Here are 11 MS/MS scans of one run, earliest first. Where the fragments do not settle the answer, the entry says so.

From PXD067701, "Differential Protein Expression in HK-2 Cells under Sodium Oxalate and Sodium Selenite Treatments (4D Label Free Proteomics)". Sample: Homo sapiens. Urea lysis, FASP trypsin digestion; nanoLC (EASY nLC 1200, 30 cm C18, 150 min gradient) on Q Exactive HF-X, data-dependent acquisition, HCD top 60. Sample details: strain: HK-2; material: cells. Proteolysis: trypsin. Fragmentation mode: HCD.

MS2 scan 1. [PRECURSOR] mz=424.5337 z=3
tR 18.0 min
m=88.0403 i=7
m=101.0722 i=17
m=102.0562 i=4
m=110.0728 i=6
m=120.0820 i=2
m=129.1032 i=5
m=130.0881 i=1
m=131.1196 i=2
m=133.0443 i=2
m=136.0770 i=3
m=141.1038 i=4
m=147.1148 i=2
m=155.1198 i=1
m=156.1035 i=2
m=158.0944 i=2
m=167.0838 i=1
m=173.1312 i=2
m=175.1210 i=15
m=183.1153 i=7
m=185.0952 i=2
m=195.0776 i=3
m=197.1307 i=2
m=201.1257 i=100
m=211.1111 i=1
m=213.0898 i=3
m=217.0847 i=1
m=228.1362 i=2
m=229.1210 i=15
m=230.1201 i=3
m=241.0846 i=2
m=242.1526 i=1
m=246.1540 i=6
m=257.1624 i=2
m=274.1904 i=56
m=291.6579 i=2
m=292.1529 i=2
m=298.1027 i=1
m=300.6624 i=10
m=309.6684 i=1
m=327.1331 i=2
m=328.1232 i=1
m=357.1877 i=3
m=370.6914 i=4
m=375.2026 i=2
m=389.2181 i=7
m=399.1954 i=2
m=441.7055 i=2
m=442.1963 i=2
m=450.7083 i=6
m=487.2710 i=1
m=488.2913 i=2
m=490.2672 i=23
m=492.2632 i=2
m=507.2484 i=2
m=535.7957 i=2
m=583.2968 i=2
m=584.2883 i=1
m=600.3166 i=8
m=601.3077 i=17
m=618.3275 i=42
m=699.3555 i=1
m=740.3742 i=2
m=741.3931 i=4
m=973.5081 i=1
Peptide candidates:
  EEIC(cam)HDLEAR (confidence 90%)
Annotation:
  88.0403 immonium D
  102.0562 a1
  110.0728 immonium H
  133.0443 immonium C(cam)
  158.0944 y1-NH3
  175.1210 y1
  241.0846 b2-H2O
  246.1540 y2
  357.1877 y3-H2O
  370.6914 y6^2
  375.2026 y3
  441.7055 y7-H2O^2
  442.1963 y7-NH3^2
  450.7083 y7^2
  488.2913 y4
  507.2484 y8^2
  740.3742 y6

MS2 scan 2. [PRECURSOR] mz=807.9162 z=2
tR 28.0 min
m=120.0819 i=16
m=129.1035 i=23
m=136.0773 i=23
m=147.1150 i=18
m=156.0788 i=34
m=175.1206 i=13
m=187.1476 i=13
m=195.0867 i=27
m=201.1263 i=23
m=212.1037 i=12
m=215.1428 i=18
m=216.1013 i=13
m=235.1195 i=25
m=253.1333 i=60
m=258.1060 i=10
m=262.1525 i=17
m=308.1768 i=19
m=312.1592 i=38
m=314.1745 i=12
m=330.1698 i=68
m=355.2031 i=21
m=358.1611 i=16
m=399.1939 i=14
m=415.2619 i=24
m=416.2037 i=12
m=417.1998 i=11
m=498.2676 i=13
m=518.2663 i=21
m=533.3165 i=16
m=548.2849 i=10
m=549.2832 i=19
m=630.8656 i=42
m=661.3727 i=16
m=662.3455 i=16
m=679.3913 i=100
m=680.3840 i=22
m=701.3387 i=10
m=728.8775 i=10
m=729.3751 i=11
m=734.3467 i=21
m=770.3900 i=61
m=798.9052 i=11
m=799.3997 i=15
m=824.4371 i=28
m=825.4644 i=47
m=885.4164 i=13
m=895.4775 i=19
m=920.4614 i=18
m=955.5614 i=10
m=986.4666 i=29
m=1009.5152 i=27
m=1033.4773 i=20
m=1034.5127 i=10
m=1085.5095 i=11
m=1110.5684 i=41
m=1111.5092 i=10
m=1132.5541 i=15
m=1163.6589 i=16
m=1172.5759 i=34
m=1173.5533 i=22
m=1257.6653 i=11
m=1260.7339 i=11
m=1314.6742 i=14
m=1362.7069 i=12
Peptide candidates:
  LTDISVTDPEKYPH (confidence 99%)
Annotation:
  136.0773 immonium Y
  156.0788 y1
  187.1476 a2
  215.1428 b2
  235.1195 y2-H2O
  253.1333 y2
  312.1592 b3-H2O
  330.1698 b3
  355.2031 int. PEK
  416.2037 y3
  417.1998 int. TDIS
  518.2663 int. PEKY
  770.3900 y6
  798.9052 precursor-H2O^2
  799.3997 precursor-NH3^2
  885.4164 y7
  986.4666 y8
  1172.5759 y10
  1362.7069 b12

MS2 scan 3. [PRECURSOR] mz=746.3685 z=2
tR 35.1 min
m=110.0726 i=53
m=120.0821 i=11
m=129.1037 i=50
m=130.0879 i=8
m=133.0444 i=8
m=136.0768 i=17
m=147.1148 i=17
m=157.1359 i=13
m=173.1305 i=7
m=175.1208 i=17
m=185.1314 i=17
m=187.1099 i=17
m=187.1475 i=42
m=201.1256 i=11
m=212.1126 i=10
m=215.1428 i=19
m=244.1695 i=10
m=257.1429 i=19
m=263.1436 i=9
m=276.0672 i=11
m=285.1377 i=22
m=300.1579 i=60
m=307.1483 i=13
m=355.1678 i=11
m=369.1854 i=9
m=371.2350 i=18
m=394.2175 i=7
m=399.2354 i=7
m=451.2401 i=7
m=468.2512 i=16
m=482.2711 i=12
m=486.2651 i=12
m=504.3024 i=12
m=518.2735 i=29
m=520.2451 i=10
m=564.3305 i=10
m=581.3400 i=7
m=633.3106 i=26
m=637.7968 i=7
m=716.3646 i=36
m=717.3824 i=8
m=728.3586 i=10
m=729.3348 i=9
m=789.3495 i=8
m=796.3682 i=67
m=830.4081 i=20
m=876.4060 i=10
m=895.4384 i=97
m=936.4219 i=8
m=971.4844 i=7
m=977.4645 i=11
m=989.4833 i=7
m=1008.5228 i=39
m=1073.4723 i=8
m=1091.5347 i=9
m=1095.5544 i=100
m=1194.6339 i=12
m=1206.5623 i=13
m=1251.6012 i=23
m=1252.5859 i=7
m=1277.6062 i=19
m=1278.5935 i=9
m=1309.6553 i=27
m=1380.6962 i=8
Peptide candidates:
  TLADNFNPVSEER (confidence 90%)
Annotation:
  120.0821 immonium F
  175.1208 y1
  187.1475 a2
  215.1428 b2
  520.2451 y4
  716.3646 y6
  830.4081 y7
  977.4645 y8
  1091.5347 y9
  1206.5623 y10
  1277.6062 y11

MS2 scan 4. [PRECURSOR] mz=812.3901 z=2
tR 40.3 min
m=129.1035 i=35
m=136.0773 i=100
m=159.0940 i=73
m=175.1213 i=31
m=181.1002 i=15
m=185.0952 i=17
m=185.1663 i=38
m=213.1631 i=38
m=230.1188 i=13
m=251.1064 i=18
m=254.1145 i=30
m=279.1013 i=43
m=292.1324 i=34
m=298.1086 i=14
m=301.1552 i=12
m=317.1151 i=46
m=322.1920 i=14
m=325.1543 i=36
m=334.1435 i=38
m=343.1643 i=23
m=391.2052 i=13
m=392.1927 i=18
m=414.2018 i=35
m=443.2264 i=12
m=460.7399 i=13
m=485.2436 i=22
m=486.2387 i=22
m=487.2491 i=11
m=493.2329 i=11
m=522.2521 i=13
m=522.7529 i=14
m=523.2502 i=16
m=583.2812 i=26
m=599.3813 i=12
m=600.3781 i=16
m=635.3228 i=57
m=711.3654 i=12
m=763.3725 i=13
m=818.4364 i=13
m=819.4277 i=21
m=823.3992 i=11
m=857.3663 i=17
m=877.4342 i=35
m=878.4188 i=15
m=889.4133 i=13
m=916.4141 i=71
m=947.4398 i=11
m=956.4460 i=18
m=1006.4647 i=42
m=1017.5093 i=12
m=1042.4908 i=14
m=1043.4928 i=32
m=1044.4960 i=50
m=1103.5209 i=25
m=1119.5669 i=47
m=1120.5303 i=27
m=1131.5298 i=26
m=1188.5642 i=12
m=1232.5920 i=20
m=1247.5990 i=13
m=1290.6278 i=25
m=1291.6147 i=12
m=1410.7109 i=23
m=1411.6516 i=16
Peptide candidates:
  YDLTSKPPGTTEWE (confidence 80%)
Annotation:
  136.0773 immonium Y
  159.0940 immonium W
  251.1064 a2
  279.1013 b2
  334.1435 y2
  443.2264 b8-NH3^2
  493.2329 b4
  522.2521 b10-NH3^2
  522.7529 y9^2
  523.2502 y9^2 isotope
  916.4141 y8
  1043.4928 b10-NH3
  1044.4960 y9
  1131.5298 y10
  1232.5920 y11
  1290.6278 b12

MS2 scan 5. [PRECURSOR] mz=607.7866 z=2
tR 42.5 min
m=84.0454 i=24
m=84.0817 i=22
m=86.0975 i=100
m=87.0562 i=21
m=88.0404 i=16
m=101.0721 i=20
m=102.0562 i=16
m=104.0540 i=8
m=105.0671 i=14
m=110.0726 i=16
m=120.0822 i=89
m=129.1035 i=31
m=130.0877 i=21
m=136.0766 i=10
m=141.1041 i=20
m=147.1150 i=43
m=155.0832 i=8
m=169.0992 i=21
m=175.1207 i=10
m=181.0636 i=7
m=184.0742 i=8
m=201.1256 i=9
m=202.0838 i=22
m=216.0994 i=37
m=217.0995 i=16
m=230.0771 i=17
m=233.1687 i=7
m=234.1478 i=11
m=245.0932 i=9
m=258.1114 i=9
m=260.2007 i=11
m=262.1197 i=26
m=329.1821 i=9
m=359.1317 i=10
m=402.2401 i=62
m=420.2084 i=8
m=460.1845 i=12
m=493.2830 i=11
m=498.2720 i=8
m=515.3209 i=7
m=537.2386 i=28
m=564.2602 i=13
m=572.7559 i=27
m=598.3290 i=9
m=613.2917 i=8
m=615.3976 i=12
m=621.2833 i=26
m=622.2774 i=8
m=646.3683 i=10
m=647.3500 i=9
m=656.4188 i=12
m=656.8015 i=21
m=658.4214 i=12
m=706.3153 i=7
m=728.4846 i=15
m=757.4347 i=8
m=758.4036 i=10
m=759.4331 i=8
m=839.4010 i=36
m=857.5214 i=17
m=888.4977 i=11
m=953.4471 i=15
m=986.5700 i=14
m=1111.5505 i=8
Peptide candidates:
  FNNPEDGFFK (confidence 99%)
Annotation:
  84.0454 immonium E-H2O
  84.0817 immonium K-NH3
  87.0562 immonium N
  88.0404 immonium D
  102.0562 immonium E
  120.0822 immonium F
  129.1035 y1-H2O
  130.0877 y1-NH3
  147.1150 y1
  245.0932 b2-NH3
  262.1197 b2
  359.1317 b3-NH3
  420.2084 y7^2
  498.2720 y4
  613.2917 y5
  839.4010 y7
  953.4471 y8

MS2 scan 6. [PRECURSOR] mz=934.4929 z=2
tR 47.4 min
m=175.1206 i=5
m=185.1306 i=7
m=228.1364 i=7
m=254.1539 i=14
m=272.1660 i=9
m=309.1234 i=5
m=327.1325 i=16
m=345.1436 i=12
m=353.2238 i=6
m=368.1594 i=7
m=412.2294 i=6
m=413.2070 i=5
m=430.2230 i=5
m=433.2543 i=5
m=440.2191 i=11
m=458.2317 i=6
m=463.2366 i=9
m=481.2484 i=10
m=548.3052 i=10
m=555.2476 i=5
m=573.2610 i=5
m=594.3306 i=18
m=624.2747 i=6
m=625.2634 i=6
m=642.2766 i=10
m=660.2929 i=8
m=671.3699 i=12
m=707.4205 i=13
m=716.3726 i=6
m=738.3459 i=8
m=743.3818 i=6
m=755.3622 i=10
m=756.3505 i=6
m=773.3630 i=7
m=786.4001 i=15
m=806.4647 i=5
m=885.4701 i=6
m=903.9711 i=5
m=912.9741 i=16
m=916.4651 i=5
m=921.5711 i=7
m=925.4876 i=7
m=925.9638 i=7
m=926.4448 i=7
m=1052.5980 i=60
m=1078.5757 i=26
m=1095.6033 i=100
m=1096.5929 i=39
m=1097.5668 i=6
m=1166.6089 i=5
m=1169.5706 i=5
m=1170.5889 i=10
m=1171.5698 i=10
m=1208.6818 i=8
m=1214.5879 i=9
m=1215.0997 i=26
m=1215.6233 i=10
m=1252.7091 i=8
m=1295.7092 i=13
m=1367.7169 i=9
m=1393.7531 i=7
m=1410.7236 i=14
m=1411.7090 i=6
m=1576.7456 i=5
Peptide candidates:
  ETNLDSLPLVDTHSK(carb)R (confidence 90%)
Annotation:
  175.1206 y1
  228.1364 int. NL
  327.1325 b3-H2O
  345.1436 b3
  413.2070 int. DSLP
  433.2543 y3
  440.2191 b4-H2O
  458.2317 b4
  548.3052 y9^2
  555.2476 b5-H2O
  573.2610 b5
  642.2766 b6-H2O
  660.2929 b6
  671.3699 y5
  755.3622 b7-H2O
  756.3505 b7-NH3
  773.3630 b7
  786.4001 y6
  885.4701 y7
  925.4876 precursor-H2O^2
  925.9638 precursor-NH3^2
  1078.5757 y9-NH3
  1095.6033 y9
  1208.6818 y10
  1295.7092 y11
  1410.7236 y12

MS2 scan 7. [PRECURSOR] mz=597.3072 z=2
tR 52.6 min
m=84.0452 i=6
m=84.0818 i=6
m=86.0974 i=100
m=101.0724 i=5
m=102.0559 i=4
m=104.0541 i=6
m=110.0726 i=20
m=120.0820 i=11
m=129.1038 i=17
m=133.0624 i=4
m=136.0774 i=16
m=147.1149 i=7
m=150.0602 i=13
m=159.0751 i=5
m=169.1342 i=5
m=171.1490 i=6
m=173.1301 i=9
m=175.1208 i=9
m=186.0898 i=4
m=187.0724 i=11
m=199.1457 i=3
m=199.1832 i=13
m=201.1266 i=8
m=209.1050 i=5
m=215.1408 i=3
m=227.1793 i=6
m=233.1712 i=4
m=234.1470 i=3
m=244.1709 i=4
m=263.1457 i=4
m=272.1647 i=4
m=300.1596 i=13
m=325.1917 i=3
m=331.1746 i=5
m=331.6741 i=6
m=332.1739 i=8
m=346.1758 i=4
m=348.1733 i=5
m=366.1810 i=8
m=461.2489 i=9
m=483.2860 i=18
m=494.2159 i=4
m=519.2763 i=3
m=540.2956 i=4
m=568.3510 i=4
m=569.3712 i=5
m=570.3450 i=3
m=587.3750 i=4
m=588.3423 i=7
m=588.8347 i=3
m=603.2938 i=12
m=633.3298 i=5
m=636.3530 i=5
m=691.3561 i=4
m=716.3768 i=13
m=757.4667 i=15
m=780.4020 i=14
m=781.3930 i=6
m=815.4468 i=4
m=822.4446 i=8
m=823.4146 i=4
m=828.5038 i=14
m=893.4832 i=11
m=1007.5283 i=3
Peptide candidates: unidentified

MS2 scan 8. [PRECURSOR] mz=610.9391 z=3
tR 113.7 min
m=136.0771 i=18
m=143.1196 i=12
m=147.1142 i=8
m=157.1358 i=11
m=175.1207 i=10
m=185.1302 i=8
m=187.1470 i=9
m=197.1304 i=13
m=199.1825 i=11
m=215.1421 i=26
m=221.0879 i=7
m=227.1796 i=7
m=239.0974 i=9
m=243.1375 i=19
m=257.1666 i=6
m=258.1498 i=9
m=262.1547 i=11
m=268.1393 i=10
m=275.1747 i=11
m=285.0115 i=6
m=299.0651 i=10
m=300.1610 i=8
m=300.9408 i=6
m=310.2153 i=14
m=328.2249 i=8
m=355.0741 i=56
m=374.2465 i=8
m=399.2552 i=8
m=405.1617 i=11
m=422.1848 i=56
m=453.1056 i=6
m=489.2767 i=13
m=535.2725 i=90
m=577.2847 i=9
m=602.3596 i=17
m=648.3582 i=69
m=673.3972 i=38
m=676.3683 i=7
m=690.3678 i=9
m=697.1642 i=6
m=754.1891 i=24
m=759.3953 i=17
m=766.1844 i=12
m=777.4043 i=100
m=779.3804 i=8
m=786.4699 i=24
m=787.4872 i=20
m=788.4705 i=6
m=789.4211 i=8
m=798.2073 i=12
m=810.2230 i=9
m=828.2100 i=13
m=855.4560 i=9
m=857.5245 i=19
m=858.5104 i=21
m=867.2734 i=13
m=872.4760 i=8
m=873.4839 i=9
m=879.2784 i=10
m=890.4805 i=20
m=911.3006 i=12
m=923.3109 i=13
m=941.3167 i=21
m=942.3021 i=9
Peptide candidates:
  GLGTDEDSLIEIIC(cam)SR with an iron(III) ion in place of three protons (+52.911 Da) (unlocalised) (confidence 90%)
Annotation:
  143.1196 a2
  175.1207 y1
  199.1825 int. LI-CO
  215.1421 int. IE-CO
  227.1796 int. LI
  243.1375 int. IE
  262.1547 y2
  268.1393 y4^2
  405.1617 y3-NH3
  422.1848 y3
  535.2725 y4
  648.3582 y5
  759.3953 y6-H2O
  777.4043 y6
  810.2230 b8-H2O
  872.4760 y7-H2O
  890.4805 y7
  923.3109 b9-H2O
  941.3167 b9

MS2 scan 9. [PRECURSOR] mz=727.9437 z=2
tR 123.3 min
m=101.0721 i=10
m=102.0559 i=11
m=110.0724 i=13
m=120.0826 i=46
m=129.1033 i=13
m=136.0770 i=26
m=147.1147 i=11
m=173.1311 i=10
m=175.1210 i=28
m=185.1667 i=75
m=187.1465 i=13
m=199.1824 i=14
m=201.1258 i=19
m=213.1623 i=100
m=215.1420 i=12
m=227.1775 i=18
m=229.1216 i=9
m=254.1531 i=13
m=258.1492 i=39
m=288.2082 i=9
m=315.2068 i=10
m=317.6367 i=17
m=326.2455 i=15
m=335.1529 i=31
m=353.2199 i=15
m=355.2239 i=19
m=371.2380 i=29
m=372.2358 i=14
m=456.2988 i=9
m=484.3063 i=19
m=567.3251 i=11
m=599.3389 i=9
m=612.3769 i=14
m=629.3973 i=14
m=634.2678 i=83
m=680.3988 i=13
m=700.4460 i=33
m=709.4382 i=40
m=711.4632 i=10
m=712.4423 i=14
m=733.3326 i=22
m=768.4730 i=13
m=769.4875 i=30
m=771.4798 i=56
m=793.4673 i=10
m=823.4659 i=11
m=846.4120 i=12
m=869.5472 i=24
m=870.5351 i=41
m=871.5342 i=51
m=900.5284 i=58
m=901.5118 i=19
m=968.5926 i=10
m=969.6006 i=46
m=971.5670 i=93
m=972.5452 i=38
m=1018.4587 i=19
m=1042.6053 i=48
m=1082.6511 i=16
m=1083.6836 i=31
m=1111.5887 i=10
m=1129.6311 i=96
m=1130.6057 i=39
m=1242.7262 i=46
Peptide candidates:
  VLLSAAEAAEVILR (confidence 99%)
Annotation:
  102.0559 immonium E
  173.1311 int. LS-CO
  175.1210 y1
  185.1667 a2
  199.1824 int. LL-CO
  201.1258 int. LS
  213.1623 b2
  227.1775 int. LL
  229.1216 int. EV
  288.2082 y2
  326.2455 b3
  612.3769 y5-NH3
  629.3973 y5
  700.4460 y6
  771.4798 y7
  900.5284 y8
  971.5670 y9
  1042.6053 y10
  1129.6311 y11
  1242.7262 y12

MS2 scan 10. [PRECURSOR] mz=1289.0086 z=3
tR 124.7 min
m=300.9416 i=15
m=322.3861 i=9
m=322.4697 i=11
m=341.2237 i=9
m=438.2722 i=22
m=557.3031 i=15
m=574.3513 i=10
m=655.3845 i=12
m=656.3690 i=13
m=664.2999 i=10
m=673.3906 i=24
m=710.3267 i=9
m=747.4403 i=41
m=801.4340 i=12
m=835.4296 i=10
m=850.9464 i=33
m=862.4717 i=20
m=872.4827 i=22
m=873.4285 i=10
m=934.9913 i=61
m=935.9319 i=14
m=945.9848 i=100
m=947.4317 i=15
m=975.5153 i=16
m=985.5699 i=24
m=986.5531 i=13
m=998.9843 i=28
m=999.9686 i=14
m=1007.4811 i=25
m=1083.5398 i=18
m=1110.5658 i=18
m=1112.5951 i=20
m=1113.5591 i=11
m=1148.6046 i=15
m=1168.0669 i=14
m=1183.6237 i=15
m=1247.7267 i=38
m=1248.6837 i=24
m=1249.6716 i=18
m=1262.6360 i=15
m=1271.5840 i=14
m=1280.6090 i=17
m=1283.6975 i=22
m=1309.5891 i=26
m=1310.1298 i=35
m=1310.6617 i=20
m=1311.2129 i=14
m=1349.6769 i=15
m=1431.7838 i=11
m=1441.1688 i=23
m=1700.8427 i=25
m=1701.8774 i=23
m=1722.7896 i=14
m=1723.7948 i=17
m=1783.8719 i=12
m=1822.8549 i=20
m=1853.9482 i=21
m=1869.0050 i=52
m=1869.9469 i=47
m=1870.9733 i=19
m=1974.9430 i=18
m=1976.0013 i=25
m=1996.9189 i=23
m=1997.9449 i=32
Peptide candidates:
  KGSITSVQAIYVPADDLTDPAPATTFAHLDATTVLSR plus a sodium ion in place of a proton (+21.982 Da), site not determined (confidence 40%)
Annotation:
  557.3031 b6-NH3
  655.3845 b7-H2O
  656.3690 b7-NH3
  673.3906 b7
  747.4403 y7
  801.4340 b8
  850.9464 y16^2
  862.4717 y8
  872.4827 b9
  934.9913 y18^2
  985.5699 b10
  998.9843 b19^2
  1110.5658 y21^2
  1112.5951 y10
  1168.0669 y22^2
  1183.6237 y11
  1431.7838 y13
  1869.0050 y18

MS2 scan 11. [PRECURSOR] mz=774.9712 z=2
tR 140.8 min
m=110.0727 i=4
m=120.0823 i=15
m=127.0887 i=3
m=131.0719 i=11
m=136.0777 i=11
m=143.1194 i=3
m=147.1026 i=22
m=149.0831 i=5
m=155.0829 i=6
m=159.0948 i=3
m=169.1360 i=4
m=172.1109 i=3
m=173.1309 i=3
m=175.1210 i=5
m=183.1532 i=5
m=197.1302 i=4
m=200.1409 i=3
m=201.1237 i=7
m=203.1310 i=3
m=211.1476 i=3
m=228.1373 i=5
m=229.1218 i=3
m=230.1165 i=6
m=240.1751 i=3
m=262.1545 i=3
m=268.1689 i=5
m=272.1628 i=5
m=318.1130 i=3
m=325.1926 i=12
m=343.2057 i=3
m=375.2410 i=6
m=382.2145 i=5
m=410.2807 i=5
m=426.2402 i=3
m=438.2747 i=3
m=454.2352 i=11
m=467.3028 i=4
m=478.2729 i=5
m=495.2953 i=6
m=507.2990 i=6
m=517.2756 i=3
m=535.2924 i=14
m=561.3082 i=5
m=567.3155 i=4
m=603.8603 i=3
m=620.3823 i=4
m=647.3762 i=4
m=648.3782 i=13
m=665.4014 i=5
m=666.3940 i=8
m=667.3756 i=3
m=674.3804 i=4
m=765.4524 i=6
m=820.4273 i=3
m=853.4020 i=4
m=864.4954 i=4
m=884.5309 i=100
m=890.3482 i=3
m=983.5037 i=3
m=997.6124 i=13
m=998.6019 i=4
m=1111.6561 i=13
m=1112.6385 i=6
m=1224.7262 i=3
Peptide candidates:
  GLGPLNIPLLADVTR (confidence 99%)
Annotation:
  127.0887 int. GP-CO
  143.1194 a2
  155.0829 int. GP
  173.1309 int. VT-CO
  175.1210 y1
  200.1409 a3
  201.1237 int. VT
  211.1476 int. PL
  228.1373 b3
  268.1689 int. LGP
  325.1926 b4
  375.2410 y3
  382.2145 int. GPLN
  410.2807 a5
  438.2747 b5
  535.2924 b6-NH3
  561.3082 y5
  603.8603 y11-H2O^2
  648.3782 b7-NH3
  665.4014 b7
  674.3804 y6
  884.5309 y8
  997.6124 y9
  1111.6561 y10
  1224.7262 y11